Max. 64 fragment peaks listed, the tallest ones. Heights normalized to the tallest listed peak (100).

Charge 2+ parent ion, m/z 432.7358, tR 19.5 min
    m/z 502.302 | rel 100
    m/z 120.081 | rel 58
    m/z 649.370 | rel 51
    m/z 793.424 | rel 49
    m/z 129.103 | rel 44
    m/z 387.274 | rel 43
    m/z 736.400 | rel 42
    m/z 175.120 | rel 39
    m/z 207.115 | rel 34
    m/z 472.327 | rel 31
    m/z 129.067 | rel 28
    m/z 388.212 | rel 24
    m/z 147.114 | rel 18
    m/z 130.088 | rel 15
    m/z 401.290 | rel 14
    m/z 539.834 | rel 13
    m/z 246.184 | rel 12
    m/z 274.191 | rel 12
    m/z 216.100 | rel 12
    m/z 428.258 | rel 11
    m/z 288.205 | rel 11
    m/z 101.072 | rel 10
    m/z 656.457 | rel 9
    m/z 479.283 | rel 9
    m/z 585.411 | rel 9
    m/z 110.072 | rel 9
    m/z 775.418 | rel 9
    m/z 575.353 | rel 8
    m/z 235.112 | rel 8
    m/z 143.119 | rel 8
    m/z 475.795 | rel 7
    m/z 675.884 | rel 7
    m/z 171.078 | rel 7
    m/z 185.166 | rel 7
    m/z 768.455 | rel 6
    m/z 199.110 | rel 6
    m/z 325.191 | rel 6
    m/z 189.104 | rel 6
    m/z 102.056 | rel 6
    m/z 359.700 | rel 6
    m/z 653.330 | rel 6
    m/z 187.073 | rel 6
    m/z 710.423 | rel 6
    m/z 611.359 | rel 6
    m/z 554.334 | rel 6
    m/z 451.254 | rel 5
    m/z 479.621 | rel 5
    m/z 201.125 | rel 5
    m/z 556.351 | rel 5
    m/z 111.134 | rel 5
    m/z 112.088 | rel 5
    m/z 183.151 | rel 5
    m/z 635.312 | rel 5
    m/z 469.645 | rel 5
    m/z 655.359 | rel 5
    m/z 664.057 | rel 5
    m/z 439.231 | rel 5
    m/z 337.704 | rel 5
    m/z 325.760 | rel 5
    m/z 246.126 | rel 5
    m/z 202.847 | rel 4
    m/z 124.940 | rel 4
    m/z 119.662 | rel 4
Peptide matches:
1) AGSFDLVR 99%
Modified residues: none | Calculated mass: 863.4501 Da | Mass error: +8.0 ppm | Taxon: Acididesulfobacillus acetoxydans | Precursor neutral mass: 863.457 Da | Peptide ends: one end was not made by the enzyme | Stretches of unproven order: none
Peak labels: y1 (175.120), y2 (274.191), y3 (387.274), y4 (502.302), y5 (649.370), y5^2 (325.191), y6 (736.400), y7 (793.424), b2 (129.067), b3 (216.100), y6-H2O^2 (359.700), y7-H2O (775.418), y7-H2O^2 (388.212), a2 (101.072), immonium R-NH3 (112.088), immonium F (120.081)

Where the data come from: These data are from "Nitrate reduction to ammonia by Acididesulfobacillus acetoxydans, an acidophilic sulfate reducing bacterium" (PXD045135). The sample material stems from Acididesulfobacillus acetoxydans. Conditions of this sample: strain: DSM 29876; material: cells; medium: anoxic basal medium with glycerol and yeast extract; time: mid-exponential phase; treatment: nitrate as electron acceptor (20 mM nitrate). Protein cleavage by trypsin. Run on Orbitrap Exploris 480, fragmented with HCD.